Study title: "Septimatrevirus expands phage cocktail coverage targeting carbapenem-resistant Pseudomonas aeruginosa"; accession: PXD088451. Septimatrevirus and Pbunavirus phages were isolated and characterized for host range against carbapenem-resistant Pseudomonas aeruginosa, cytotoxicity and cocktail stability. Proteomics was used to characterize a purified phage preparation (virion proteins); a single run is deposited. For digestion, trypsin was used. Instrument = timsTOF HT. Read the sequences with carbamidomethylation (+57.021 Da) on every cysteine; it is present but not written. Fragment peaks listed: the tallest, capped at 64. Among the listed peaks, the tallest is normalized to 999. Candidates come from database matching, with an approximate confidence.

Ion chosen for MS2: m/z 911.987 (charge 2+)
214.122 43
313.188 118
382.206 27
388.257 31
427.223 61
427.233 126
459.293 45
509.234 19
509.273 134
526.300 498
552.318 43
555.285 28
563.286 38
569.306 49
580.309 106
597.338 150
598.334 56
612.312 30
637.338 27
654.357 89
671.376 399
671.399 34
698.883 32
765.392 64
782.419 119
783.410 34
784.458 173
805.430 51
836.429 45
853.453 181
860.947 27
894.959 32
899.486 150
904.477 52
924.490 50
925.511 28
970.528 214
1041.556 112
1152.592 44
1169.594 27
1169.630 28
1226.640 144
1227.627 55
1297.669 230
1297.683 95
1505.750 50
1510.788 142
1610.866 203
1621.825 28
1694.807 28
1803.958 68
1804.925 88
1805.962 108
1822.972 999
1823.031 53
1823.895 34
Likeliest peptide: NVVNVAGQAADLPDAAVAK, 0.99
Chemical formula: C78H131N23O27
Intensity explained: 76%
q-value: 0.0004
Protein: Uncharacterized protein (A0A6M4B9K2)
Position in protein: 174-192
Precursor neutral mass: 1821.959 Da
Termini: one end was not made by the enzyme
Residues whose order the peaks leave open: N1-V2, P13-D14, A16-K19
Annotation: 214.122 = b2 | 313.188 = b3 | 388.257 = y4 | 427.233 = b4 | 459.293 = y5 | 509.273 = b5-NH3 | 526.300 = b5 | 580.309 = b6-NH3 | 597.338 = b6 | 637.338 = b7-NH3 | 654.357 = b7 | 671.376 = y7 | 698.883 = y15++ | 765.392 = b8-NH3 | 782.419 = b8 | 784.458 = y8 | 805.430 = y17++ | 836.429 = b9-NH3 | 853.453 = b9 | 899.486 = y9 | 924.490 = b10 | 970.528 = y10 | 1041.556 = y11 | 1152.592 = b12 | 1169.630 = y12 | 1226.640 = y13 | 1297.669 = y14 | 1510.788 = y16 | 1822.972 = prec